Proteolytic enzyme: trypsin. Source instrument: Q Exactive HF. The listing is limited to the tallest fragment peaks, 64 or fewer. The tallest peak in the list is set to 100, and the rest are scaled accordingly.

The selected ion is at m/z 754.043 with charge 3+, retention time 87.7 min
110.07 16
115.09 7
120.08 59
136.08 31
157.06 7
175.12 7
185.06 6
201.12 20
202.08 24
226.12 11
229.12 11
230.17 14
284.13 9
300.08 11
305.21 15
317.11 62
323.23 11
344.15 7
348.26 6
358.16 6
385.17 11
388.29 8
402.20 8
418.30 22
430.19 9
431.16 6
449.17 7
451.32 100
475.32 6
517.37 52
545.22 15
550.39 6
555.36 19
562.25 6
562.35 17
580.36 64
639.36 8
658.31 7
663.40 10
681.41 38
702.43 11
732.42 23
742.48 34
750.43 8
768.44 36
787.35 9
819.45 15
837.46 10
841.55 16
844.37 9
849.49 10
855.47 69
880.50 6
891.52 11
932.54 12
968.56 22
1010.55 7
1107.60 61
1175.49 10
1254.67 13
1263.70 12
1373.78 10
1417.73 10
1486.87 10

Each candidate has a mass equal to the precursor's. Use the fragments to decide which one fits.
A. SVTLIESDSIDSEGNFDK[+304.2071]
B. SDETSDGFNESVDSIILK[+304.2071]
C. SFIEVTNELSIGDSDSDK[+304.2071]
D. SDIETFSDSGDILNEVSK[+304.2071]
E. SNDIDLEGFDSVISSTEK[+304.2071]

Option E. b and y ion matches: 1 for A, 1 for B, 1 for C, 2 for D and 13 for E.

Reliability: 0.99
Fragment assignments: 451.32: y1, 855.47: y5, 580.36: y2, 317.11: b3, 120.08: immonium F, 681.41: y3, 768.44: y4, 202.08: b2, 968.56: y6, 201.12: int(IS), 562.35: y2-H2O, 545.22: b5, 305.21: intact tag, 300.08: b3-NH3, 229.12: int(DI), 663.40: y3-H2O, 1175.49: b11-H2O, 837.46: y5-H2O, 844.37: b8, 430.19: b4, 787.35: b7, 402.20: a4, 750.43: y4-H2O, 658.31: b6, 449.17: int(EGFD), 344.15: int(DID), 358.16: int(DLE), 185.06: b2-NH3